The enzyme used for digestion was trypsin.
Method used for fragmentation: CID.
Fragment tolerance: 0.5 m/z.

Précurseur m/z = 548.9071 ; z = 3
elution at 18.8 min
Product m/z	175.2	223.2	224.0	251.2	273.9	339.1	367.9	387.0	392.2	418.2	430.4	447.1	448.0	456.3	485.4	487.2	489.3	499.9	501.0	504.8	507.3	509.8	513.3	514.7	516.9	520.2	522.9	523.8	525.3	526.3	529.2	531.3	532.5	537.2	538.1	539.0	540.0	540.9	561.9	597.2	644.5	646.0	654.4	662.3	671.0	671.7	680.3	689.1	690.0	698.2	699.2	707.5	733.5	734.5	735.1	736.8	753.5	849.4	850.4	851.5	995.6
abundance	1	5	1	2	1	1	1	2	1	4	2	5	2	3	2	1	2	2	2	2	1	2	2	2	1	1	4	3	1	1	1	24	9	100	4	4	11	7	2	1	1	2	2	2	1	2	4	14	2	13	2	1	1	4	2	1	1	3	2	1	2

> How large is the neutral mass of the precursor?
It comes to 1643.699 Da, via (m/z − 1.00728) × 3.

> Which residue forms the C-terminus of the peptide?
R = arginine.

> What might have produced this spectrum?
SYSNATESASTQNER, confident, 99%

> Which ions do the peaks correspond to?
y3	418.2
y6	734.5
y10^2+	561.9
y12^2+	654.4
y13^2+	698.2
b2	251.2
b9^2+	456.3
b10^2+	499.9
y13-H2O^2+	689.1
a2	223.2

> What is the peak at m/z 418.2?
mz=418.2; ion=y3; description=the last 3 residues (NER), charge 1+

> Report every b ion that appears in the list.
b2, b9 and b10.

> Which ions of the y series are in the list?
y3, y6, y10, y12 and y13.

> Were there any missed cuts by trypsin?
No missed cleavages.